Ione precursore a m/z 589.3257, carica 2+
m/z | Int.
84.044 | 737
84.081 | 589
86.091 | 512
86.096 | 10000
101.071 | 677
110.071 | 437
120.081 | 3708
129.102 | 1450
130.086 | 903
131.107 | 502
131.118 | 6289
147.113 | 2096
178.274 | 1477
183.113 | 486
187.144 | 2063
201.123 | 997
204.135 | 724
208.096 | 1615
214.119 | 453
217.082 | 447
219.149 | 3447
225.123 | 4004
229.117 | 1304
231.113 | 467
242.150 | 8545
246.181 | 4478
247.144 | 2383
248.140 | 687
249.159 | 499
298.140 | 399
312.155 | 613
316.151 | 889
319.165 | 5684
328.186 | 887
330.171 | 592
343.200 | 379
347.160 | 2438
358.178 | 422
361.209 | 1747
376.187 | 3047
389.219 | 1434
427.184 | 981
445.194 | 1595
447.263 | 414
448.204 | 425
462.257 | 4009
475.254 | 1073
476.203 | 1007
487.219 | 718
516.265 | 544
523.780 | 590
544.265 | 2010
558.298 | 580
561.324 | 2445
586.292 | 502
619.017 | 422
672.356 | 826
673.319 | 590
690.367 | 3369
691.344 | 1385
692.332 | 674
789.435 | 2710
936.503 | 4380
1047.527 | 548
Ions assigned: 84.044 is imm(E-H2O) | 84.081 is imm(K-NH3) | 86.096 is imm(L/I) | 101.071 is imm(Q) | 120.081 is imm(F) | 129.102 is y1-H2O | 130.086 is y1-NH3 | 147.113 is y1 | 183.113 is internal-VT-H2O | 201.123 is internal-VT | 217.082 is internal-TD | 219.149 is internal-FV-CO | 225.123 is b2-NH3 | 229.117 is internal-VE | 242.150 is b2 | 246.181 is y2 | 247.144 is internal-FV | 298.140 is internal-VTD-H2O | 316.151 is internal-VTD | 328.186 is internal-VEV | 343.200 is y3-H2O | 358.178 is internal-FVE-H2O | 361.209 is y3 | 376.187 is internal-FVE | 389.219 is b3 | 445.194 is internal-EVTD | 462.257 is y4 | 475.254 is internal-FVEV | 523.780 is y9-H2O++ | 561.324 is y5 | 672.356 is y6-H2O | 690.367 is y6 | 789.435 is y7 | 936.503 is y8 | 1047.527 is y9-NH3
Best match: LQFVEVTDVK
Confidence: high, 99%
Modified residues: none
Theoretical neutral mass: 1176.6390 Da
Precursor mass error: -1.9 ppm
Bond coverage: 8 of 9
Peptide ends: one end was not made by the enzyme

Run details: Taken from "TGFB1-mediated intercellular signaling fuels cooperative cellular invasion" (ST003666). Sample species: Homo sapiens. Experimental condition: material: conditioned medium; strain: leader subpopulation. Digestion protease: trypsin. Peptides were fragmented with HCD and the spectra were recorded on Thermo Orbitrap Fusion Lumos Tribrid.